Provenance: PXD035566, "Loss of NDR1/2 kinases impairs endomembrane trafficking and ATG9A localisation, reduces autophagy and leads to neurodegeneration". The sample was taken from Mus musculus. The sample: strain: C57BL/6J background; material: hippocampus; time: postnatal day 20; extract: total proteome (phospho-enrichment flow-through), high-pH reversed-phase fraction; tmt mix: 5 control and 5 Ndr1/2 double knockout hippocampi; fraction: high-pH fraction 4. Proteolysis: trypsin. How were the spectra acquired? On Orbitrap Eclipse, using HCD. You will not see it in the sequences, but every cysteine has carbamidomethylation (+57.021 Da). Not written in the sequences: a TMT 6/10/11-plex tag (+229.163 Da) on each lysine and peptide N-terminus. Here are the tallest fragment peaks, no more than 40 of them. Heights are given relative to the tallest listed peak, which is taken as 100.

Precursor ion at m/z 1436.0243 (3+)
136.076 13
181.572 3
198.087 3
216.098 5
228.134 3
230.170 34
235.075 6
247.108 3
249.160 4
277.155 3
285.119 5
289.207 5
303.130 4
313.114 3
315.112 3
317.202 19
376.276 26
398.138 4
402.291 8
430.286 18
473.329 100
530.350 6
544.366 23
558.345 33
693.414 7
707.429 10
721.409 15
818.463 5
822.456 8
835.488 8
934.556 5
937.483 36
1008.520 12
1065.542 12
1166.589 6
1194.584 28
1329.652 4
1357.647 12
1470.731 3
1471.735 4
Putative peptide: SIQYTDAGEYICTASNTIGQDSQSM(+15.99)YLEVQYAPK
Reliability: 0.99
Modifications: oxidation on M25; Calculated monoisotopic mass: 4305.0499 Da; Precursor error: +0.3 ppm; From protein: Neural cell adhesion molecule 1 (Ncam1, A0A0A6YY91); Position in protein: 343-376; Order not fixed by the main ion series: C12-E28
Assignments: 136.076 imm. Y; 198.087 int. NT-H2O; 216.098 int. NT; 228.134 int. VQ; 230.170 tag ion; 235.075 int. SM(+15.99); 249.160 int. YI-CO; 277.155 int. YI; 285.119 int. SNT-H2O; 289.207 a1; 303.130 int. SNT; 317.202 b1; 376.276 y1; 398.138 int. SM(+15.99)Y; 402.291 a2; 430.286 b2; 473.329 y2; 530.350 a3; 544.366 y3; 558.345 b3; 693.414 a4; 707.429 y4; 721.409 b4; 818.463 y5-NH3; 822.456 b5; 835.488 y5; 934.556 y6; 937.483 b6; 1008.520 b7; 1065.542 b8; 1166.589 a9; 1194.584 b9; 1329.652 y22-H2O++; 1357.647 b10; 1470.731 b11; 1471.735 b11 iso1